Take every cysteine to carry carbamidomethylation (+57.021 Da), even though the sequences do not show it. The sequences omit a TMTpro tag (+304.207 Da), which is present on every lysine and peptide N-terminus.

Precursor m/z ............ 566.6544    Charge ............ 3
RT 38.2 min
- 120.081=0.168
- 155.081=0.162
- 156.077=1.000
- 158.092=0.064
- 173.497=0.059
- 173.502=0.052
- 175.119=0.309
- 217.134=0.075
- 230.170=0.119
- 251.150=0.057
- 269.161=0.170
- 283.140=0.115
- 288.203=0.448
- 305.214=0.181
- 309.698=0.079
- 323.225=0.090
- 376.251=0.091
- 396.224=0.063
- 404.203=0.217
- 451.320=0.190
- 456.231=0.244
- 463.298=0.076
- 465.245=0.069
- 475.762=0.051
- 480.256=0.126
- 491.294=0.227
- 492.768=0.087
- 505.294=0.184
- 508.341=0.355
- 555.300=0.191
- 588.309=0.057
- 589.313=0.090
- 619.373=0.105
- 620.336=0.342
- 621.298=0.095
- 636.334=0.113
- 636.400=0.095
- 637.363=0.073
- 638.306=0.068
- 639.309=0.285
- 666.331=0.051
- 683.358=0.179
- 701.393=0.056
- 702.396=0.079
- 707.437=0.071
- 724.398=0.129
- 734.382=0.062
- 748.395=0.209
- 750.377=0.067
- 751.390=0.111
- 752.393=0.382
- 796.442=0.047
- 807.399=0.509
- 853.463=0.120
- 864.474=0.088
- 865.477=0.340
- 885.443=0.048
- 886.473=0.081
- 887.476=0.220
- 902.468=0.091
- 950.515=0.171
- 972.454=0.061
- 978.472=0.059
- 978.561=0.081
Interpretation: AEMNGLAAQGK [confident, 99%]
PTMs: only the fixed ones
Precursor error: -0.8 ppm
Matched intensity: 21%
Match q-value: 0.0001
From protein: Fructose-bisphosphate aldolase C (Aldoc, P09117)
Location: 332-342
Protein's organism: Rattus norvegicus
Order not shown by the fragments: L6-A7
What each peak is:
- 120.081=0.168 unknown
- 155.081=0.162 unknown
- 156.077=1.000 unknown
- 158.092=0.064 unknown
- 173.497=0.059 unknown
- 173.502=0.052 unknown
- 175.119=0.309 unknown
- 217.134=0.075 unknown
- 230.170=0.119 unknown
- 251.150=0.057 unknown
- 269.161=0.170 unknown
- 283.140=0.115 unknown
- 288.203=0.448 unknown
- 305.214=0.181 cleaved tag
- 309.698=0.079 unknown
- 323.225=0.090 unknown
- 376.251=0.091 b1
- 396.224=0.063 unknown
- 404.203=0.217 unknown
- 451.320=0.190 y1
- 456.231=0.244 unknown
- 463.298=0.076 unknown
- 465.245=0.069 unknown
- 475.762=0.051 unknown
- 480.256=0.126 unknown
- 491.294=0.227 unknown
- 492.768=0.087 unknown
- 505.294=0.184 b2
- 508.341=0.355 y2
- 555.300=0.191 unknown
- 588.309=0.057 unknown
- 589.313=0.090 unknown
- 619.373=0.105 y3-NH3
- 620.336=0.342 unknown
- 621.298=0.095 unknown
- 636.334=0.113 b3
- 636.400=0.095 y3
- 637.363=0.073 unknown
- 638.306=0.068 unknown
- 639.309=0.285 unknown
- 666.331=0.051 unknown
- 683.358=0.179 unknown
- 701.393=0.056 unknown
- 702.396=0.079 unknown
- 707.437=0.071 y4
- 724.398=0.129 unknown
- 734.382=0.062 unknown
- 748.395=0.209 unknown
- 750.377=0.067 b4
- 751.390=0.111 unknown
- 752.393=0.382 unknown
- 796.442=0.047 unknown
- 807.399=0.509 b5
- 853.463=0.120 unknown
- 864.474=0.088 unknown
- 865.477=0.340 unknown
- 885.443=0.048 unknown
- 886.473=0.081 unknown
- 887.476=0.220 unknown
- 902.468=0.091 b6-H2O
- 950.515=0.171 unknown
- 972.454=0.061 unknown
- 978.472=0.059 unknown
- 978.561=0.081 unknown

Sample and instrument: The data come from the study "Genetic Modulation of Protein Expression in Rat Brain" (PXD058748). Species sampled: Rattus norvegicus. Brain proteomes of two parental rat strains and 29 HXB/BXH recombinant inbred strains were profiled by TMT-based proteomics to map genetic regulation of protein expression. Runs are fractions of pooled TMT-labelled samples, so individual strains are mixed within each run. enzyme=trypsin. The fragmentation method was HCD, and the measurements were made on Orbitrap Fusion.